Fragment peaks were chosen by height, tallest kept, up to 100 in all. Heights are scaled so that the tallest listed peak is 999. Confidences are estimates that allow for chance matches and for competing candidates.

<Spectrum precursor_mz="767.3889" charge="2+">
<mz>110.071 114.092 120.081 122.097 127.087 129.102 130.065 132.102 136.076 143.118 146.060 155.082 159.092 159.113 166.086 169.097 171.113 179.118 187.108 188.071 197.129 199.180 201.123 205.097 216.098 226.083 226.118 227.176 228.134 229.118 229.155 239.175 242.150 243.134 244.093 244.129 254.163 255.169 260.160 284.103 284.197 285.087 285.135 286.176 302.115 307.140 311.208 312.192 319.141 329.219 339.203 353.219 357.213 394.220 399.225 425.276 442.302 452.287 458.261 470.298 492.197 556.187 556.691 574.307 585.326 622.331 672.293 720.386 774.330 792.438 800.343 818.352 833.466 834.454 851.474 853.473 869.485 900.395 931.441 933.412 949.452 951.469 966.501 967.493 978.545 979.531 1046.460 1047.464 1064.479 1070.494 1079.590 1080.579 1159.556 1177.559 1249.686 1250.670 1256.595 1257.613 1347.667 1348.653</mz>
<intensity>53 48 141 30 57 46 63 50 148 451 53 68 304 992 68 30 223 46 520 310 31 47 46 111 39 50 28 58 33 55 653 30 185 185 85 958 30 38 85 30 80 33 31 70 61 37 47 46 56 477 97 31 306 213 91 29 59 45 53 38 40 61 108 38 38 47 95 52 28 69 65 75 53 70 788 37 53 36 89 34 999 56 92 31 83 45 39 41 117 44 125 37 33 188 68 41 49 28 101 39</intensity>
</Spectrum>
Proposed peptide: SVGILDPRAS(+79.97)PTQL (99%)
Molecular formula: C63H109N18O24P; Calculated monoisotopic mass: 1532.7600 Da; Intensity explained: 66%; Bond coverage: 8 of 13
Annotated peaks: 949.452 y8; 159.113 a2; 244.129 b3; 851.474 y8-H3PO4; 187.108 b2; 329.219 a4; 143.118 GI-CO internal; 357.213 b4; 171.113 GI internal; 1177.559 y10; 242.150 y2-H2O; 243.134 y2-NH3; 1079.590 y10-H3PO4; 1064.479 y9; 1347.667 y12; 339.203 b4-H2O; 966.501 y9-H3PO4; 399.225 GILD internal; 931.441 y8-H2O; 260.160 y2; 978.545 b10-H3PO4; 284.197 GIL internal; 1249.686 y12-H3PO4; 442.302 a5; 227.176 IL internal; 229.118 LD internal; 458.261 y4; 132.102 y1; 1256.595 b12-H2O; 114.092 y1-H2O; 199.180 IL-CO internal; 201.123 LD-CO internal; 452.287 b5-H2O; 1250.670 y12-H3PO4 iso1; 1047.464 y9-H2O iso1; 492.197 PRAS(+79.97) internal; 1348.653 y12 iso1; 1046.460 y9-H2O; 585.326 b6; 470.298 b5; 1080.579 y10-H3PO4 iso1; 1159.556 y10-H2O; 967.493 y9-H3PO4 iso1; 169.097 b2-H2O; 254.163 PR internal; 1257.613 b12-H2O iso1; 226.118 b3-H2O

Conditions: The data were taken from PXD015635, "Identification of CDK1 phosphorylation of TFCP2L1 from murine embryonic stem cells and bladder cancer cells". The study covers Homo sapiens and Mus musculus.